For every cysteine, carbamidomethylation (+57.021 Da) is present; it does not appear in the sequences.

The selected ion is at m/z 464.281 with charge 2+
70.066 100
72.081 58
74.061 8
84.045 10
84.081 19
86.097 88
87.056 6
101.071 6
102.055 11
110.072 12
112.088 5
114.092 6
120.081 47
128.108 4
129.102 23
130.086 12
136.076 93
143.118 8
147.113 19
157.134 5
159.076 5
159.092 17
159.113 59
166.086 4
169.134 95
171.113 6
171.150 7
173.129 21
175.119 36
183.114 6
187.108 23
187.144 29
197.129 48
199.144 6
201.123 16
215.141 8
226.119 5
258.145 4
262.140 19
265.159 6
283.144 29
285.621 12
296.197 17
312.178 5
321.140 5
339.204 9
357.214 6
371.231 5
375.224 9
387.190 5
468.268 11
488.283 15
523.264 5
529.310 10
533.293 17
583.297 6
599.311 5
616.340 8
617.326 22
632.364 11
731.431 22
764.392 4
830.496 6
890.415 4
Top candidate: PVVVSALDK
Match confidence: 99%
Other possibilities: none
Theoretical neutral mass: 926.5437 Da | Explained intensity: 57% | Cleavages seen: 7 of 8 | Protein match: Citrate synthase (OGH68_12335, A0ABY6I8L1) | Location: 214-222 | Taxon: Streptomyces peucetius | Neutral mass: 926.547 Da
Fragment ions:
immonium P	70.066
a2	169.134
immonium L/I	86.097
VS-CO internal	159.113
immonium V	72.081
b2	197.129
y1-H2O	129.102
VS internal	187.108
y7	731.431
immonium K-NH3	84.081
y2	262.140
y1	147.113
y5	533.293
b3	296.197
y1-NH3	130.086
y6	632.364
y3	375.224
VV-CO internal	171.150
VV internal	199.144
y3-H2O	357.214
y8	830.496
SALD internal	387.190
SA internal	159.076
VSAL internal	371.231
y5-H2O^2	258.145

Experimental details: The sample was taken from Streptomyces peucetius subsp. caesius. The enzyme used for digestion was trypsin. Setup: Q Exactive HF, HCD.